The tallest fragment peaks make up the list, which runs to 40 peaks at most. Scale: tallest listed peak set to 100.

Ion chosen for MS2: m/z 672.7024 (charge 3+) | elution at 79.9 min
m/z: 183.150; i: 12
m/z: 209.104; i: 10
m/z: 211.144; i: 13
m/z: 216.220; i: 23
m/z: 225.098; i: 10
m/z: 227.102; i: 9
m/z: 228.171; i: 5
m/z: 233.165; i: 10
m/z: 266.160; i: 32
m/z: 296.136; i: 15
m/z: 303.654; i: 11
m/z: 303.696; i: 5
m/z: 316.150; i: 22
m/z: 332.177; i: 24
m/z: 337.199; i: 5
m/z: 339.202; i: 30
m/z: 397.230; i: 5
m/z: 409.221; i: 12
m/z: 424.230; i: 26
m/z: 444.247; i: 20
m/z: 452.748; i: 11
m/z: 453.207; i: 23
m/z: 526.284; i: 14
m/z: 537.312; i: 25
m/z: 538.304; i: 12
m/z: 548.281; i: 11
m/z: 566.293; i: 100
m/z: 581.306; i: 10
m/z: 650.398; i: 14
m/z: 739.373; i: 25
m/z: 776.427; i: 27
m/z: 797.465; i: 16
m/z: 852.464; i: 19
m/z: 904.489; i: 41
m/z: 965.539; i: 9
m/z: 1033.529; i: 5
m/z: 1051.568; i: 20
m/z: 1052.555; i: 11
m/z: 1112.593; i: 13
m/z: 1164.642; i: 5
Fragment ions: 316.150 = y_3 +PEA | 444.247 = y_4 +K | 581.306 = y_5 +H | 739.373 = y_7 +SA | 852.464 = y_8 +I | 965.539 = y_9 +L | 225.098 = b_2 +HS | 453.207 = b_4 +EV | 566.293 = b_5 +L | 332.177 = b_6^2 +P | 776.427 = b_7 +L | 904.489 = b_8 +Q | 452.748 = b_8^2 | 1051.568 = b_9 +F | 526.284 = b_9^2 | 1164.642 = b_10 +L | 548.281 = b_5-H2O | 183.150 = internal-LP-CO | 209.104 = internal-AH | 211.144 = internal-LP | 227.102 = internal-PE | 266.160 = internal-HK | 296.136 = internal-SAH | 337.199 = internal-AHK | 339.202 = internal-PLQ | 409.221 = internal-ISAH | 424.230 = internal-SAHK
Call: HSEVLPLQFLISAHKPEA (prob. 0.99)
Modifications: none; Molecular formula: C93H146N24O26; Bond coverage: 12 of 17; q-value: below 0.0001; Species: Streptococcus mutans; Observed mass: 2015.085 Da; Residues whose order the peaks leave open: H1-S2, E3-V4, S12-A13, P16-A18

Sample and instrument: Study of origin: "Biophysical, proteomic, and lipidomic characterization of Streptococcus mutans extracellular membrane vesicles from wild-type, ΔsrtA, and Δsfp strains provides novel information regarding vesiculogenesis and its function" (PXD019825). The biological source of the sample is Streptococcus mutans serotype C. Sample details: material: cytoplasmic membrane; medium: Terleckyj defined medium; genotype: wild type. Cleavage enzyme: trypsin. The data come from Q Exactive HF.